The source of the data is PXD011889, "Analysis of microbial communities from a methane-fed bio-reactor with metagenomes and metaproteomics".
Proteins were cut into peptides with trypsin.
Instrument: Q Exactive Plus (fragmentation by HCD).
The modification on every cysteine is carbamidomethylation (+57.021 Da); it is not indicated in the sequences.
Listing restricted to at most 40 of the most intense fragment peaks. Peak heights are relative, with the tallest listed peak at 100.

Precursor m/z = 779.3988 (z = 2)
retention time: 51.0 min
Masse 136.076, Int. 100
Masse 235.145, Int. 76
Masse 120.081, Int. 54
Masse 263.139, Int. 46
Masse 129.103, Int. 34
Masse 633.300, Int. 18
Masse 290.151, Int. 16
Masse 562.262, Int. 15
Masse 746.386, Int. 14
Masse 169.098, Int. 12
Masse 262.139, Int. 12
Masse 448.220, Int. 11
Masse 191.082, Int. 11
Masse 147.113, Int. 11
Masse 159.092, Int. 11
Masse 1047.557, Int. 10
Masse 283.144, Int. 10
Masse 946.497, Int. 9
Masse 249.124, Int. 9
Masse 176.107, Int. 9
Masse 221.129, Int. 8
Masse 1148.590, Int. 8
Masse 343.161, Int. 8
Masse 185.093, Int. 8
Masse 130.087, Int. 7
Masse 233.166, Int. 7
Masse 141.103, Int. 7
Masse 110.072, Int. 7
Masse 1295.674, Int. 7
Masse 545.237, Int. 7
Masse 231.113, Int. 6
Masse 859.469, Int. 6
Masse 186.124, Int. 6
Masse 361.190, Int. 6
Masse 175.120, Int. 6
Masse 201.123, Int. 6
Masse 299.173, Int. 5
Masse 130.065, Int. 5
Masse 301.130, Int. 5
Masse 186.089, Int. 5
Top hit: VYFTTSLLANWDK [0.99]
Modifications: none
Chemical formula: C74H108N16O21
Explained intensity: 81%
Backbone bonds with an ion: 11 of 12
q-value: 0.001
Measured neutral mass: 1556.783 Da
Order not shown by the fragments: V1-Y2
Ion assignments:
147.113  y1
262.139  y2
448.220  y3
562.262  y4
633.300  y5
746.386  y6
859.469  y7
946.497  y8
1047.557  y9
1148.590  y10
1295.674  y11
263.139  b2
129.103  y1-H2O
130.087  y1-NH3
545.237  y4-NH3
235.145  a2
186.089  AN internal
201.123  SL internal
221.129  FT-CO internal
231.113  FT-H2O internal
249.124  FT internal
299.173  LAN internal
301.130  NW internal
120.081  immonium F
136.076  immonium Y
159.092  immonium W